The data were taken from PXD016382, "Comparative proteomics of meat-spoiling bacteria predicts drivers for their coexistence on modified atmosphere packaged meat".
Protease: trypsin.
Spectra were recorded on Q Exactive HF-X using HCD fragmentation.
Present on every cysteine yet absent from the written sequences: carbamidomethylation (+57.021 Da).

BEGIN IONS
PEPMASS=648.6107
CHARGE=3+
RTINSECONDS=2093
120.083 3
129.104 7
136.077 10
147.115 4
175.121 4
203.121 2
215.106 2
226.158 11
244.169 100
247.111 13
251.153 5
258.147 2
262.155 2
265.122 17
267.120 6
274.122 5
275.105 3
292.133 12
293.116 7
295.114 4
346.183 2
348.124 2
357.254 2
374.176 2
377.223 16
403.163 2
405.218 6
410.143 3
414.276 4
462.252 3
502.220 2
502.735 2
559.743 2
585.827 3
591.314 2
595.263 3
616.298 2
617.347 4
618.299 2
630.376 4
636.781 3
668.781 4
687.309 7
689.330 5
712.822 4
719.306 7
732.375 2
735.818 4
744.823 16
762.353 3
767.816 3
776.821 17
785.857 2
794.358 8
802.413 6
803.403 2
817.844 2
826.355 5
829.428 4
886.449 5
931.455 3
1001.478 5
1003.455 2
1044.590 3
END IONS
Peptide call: EYVDTM[Oxidation]ADHM[Oxidation]QETWR (firm)
Modifications: oxidation on M6 and oxidation on M10 | Cleavages seen: 9 of 14 | Organism: Carnobacterium maltaromaticum | Precursor neutral mass: 1942.810 Da | Residues whose order the peaks leave open: E1-Y2, H9-E12, T13-W14
Annotation: y(1) = 175.12, y(3) = 462.25, y(7) = 1003.46, y(8)++ = 559.74, y(9)++ = 595.26, y(10)++ = 668.78, y(11)++ = 719.31, y(12)++ = 776.82, y(13)++ = 826.36, b(2) = 293.12, y(10)-CH4SO++ = 636.78, y(11)-CH4SO++ = 687.31, y(12)-CH4SO++ = 744.82, y(12)-H2O++ = 767.82, y(13)-CH4SO++ = 794.36, y(13)-NH3++ = 817.84, b(2)-H2O = 275.11, b(3)-H2O = 374.18, a(2) = 265.12, imm(Y) = 136.08